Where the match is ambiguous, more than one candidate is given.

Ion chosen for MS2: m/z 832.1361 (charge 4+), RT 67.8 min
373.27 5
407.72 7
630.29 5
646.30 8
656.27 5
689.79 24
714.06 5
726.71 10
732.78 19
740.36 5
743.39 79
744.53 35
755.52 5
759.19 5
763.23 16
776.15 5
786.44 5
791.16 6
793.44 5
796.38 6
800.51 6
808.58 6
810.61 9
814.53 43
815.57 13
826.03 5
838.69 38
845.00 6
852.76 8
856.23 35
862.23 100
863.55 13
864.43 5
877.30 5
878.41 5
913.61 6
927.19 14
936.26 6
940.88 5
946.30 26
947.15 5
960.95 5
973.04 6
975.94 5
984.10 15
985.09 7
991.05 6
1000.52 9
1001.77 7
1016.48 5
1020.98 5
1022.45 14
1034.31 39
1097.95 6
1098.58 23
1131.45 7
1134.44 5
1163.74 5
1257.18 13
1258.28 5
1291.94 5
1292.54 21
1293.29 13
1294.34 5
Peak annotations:
y7 743.39
y8 814.53
y7 iso1 744.53
b27³⁺ 946.30
b24²⁺ 1292.54
b20³⁺ 732.78
b13²⁺ 763.23
b18²⁺ 984.10
b29³⁺ 1022.45
b17²⁺ 927.19
y8 iso1 815.57
y10 1000.52
y6 646.30
y11 1131.45
y8-H2O 796.38
b20²⁺ 1097.95
b21²⁺ 1163.74
Candidates: {"NHEEEM[+15.9949]NALRGQVGGDVNVEMDAAPGVDLSR": 0.90}
Modified residues: oxidation on M6; Calculated mass: 3324.5099 Da; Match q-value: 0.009; Order not fixed by the main ion series: N1-V13, G14-V17, V19-E20, D22-A23, G26-V27, D28-L29, S30-R31

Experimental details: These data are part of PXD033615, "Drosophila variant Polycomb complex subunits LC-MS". The sample was prepared from Drosophila melanogaster. Recorded for this sample: material: embryo nuclear extract; time: 12 to 24 h embryos; treatment: bait Ez and jing (split-tag); genotype: split-tag transgenic line; method: split-tag affinity purification. Peptides were generated by digestion with trypsin. Frag. method: CID. Fragment m/z values are accurate only to about 0.5.